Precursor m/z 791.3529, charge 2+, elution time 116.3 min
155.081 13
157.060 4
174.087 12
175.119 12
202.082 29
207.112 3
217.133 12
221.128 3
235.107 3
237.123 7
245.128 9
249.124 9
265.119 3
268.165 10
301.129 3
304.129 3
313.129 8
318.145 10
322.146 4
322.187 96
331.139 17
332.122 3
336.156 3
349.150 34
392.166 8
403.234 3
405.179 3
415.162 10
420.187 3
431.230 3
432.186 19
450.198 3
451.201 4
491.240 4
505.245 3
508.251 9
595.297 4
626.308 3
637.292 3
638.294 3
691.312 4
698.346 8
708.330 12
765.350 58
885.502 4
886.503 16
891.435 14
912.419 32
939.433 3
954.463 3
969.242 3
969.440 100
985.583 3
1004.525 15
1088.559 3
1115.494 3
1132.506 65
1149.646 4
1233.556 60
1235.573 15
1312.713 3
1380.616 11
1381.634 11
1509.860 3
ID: NSFTYGFGAEADFR (confidence 99%)
Mods: none | Molecular formula: C72H96N18O23 | Precursor error: +1.1 ppm | Backbone bonds with an ion: 11 of 13 | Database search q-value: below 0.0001 | From protein: UDP-N-acetylmuramate:L-alanyl-gamma-D-glutamyl-meso-diaminopimelate ligase (B9G79_09325, A0A1Z3N8F0) | Location: 243-256 | Observed mass: 1580.691 Da
Assigned peaks: y1 (175.12); y2 (322.19); y4 (508.25); y5 (637.29); y6 (708.33); y7 (765.35); y8 (912.42); y9 (969.44); y10 (1132.51); y11 (1233.56); y12 (1380.62); b2 (202.08); b3 (349.15); b4 (450.20); y3-NH3 (420.19); b3-H2O (331.14); b3-NH3 (332.12); b4-H2O (432.19); a2 (174.09); int. SF-CO (207.11); int. FT-CO (221.13); int. SF (235.11); int. TY-CO (237.12); int. FT (249.12); int. TY (265.12); int. SFT-H2O (318.15); int. SFT (336.16); int. FGAE (405.18)

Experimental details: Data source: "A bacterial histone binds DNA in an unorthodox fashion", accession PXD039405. The sample: organism: Bdellovibrio bacteriovorus; material: cells; extract: whole cell extract; method: Q Exactive, HCD, 120 min gradient. enzyme=trypsin. For these spectra the fragmentation method was HCD.